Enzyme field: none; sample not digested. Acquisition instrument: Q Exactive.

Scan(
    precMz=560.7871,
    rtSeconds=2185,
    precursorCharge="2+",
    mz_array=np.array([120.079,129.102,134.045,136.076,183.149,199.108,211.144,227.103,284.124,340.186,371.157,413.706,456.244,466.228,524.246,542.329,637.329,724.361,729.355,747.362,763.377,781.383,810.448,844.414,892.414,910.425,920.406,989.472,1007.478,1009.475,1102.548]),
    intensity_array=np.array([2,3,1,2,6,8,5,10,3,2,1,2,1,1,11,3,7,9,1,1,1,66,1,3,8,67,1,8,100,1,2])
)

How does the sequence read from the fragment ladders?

Precursor (2+) at m/z 560.7871: neutral mass 1119.560 Da.

Starting from water plus a proton (19.018), the y series reads from the C-terminus:
y? 524.246: +505.228 = an unresolved gap
y? 637.329: +113.083 = L/I
y? 724.361: +87.032 = S
y? 781.383: +57.022 = G
y? 910.425: +129.042 = E
y? 1007.478: +97.053 = P
From the last y ion up to MH+: 113.09 = L/I

b ladder, read from the N-terminal end, beginning with a proton (1.007):
b2 211.144: +210.137 = a gap (could be L/I + P, in either order)
b3 340.186: +129.042 = E
b? 810.448: +470.262 = an unresolved gap
Remainder from the last b ion to MH+ minus water: 292.11 = a gap (could be E + Y, in either order)

Given the precursor mass, the b ion at 810.448 and the y ion at 524.246 break bonds that are 213.12 apart: a gap (could be G + R, or N + V, in either order)

Putting the steps together: LPEGSL[213.12 Da][292.11 Da]. This is not a full sequence. I and L are not distinguished.

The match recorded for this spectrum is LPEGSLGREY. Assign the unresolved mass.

GR weighs 213.123, for the gap of 213.12.
EY weighs 292.106, for the gap of 292.11.
Whole peptide: calculated 1119.556 Da, measured 1119.560.

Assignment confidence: near certain, 99%
Fragment assignments:
| m/z | ion |
|---|---|
| 136.076 | Imm-Y |
| 183.149 | a2 |
| 199.108 | internal PE-CO |
| 211.144 | b2 |
| 227.103 | internal PE |
| 284.124 | internal PEG |
| 340.186 | b3 |
| 371.157 | internal PEGS |
| 466.228 | b5-H2O |
| 524.246 | y4 |
| 637.329 | y5 |
| 724.361 | y6 |
| 763.377 | y7-H2O |
| 781.383 | y7 |
| 810.448 | b8 |
| 892.414 | y8-H2O |
| 910.425 | y8 |
| 989.472 | y9-H2O |
| 1007.478 | y9 |